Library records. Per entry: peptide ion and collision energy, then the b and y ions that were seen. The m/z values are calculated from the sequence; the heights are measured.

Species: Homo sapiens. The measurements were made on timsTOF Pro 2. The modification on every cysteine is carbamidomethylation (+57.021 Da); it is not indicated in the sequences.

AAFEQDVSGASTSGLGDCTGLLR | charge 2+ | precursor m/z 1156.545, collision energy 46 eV
288.203  7997 = y2+
401.287  3066 = y3+
419.193  5331 = b4+
547.251  8534 = b5+
662.278  1733 = b6+
761.346  3066 = b7+
834.414  9999 = y7+
848.378  1600 = b8+
891.435  3332 = y8+
976.437  3466 = b10+
1004.519  7333 = y9+
1061.541  1333 = y10+
1063.469  1733 = b11+
1148.573  6801 = y11+
1249.620  3332 = y12+
1336.653  4799 = y13+
1421.654  1333 = b15+
1464.711  3066 = y15+
1551.743  2800 = y16+
1650.812  5200 = y17+

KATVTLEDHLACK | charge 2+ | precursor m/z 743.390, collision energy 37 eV
307.143  3086 = y2+
378.181  9999 = y3+
400.255  4074 = b4+
491.265  9384 = y4+
501.303  8022 = b5+
614.387  7406 = b6+
743.350  7655 = y6+
743.430  6171 = b7+
858.457  1235 = b8+
872.393  3210 = y7+
985.477  1357 = y8+
995.516  3828 = b9+
1086.525  1357 = y9+
1108.600  5185 = b10+
1179.637  6049 = b11+
1286.641  1235 = y11+

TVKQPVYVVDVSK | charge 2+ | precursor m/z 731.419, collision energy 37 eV
234.145  9999 = y2+
448.240  3974 = y4+
457.277  9359 = b4+
547.309  2563 = y5+
646.377  1282 = y6+
653.398  1410 = b6+
809.440  1410 = y7+
1005.562  8202 = y9+
1133.620  1794 = y10+

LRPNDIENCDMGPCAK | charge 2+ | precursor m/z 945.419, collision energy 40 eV
270.192  7626 = b2+
475.233  3728 = y4+
481.288  9999 = b4+
532.255  9320 = y5+
596.315  3899 = b5+
663.295  6103 = y6+
709.399  2033 = b6+
1112.515  1694 = b9+
1227.542  1694 = b10+
1294.522  5932 = y11+
1358.583  1694 = b11+
1512.657  4067 = b13+